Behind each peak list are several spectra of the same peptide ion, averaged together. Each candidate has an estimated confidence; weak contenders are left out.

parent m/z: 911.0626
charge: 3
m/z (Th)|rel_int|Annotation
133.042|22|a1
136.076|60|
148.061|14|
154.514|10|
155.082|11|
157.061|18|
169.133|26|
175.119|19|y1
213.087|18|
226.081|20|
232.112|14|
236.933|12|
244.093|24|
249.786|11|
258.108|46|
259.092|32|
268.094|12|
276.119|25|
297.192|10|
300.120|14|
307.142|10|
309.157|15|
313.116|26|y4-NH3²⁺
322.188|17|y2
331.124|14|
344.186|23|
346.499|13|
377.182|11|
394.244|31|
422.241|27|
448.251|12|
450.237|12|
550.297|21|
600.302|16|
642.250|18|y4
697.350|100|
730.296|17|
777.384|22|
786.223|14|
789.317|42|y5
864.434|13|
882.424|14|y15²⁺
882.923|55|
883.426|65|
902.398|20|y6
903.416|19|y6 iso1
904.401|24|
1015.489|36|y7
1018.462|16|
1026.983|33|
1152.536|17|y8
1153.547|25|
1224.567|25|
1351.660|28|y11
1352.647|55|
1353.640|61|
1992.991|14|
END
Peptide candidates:
* C(cam)SSSC(cam)VATDPDSIGAAHLIFC(cam)C(cam)FR	highly likely
Mods: carbamidomethylation on C1, carbamidomethylation on C5, carbamidomethylation on C21 and carbamidomethylation on C22; Calculated mass: 2730.1659 Da; Bonds covered: 9 of 23; From protein: Secreted Ly-6/uPAR-related protein 1 (SLURP1, P55000); Protein positions: 73-96; Taxon: Homo sapiens

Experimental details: The biological source of the sample is Homo sapiens. The method of fragmentation was HCD.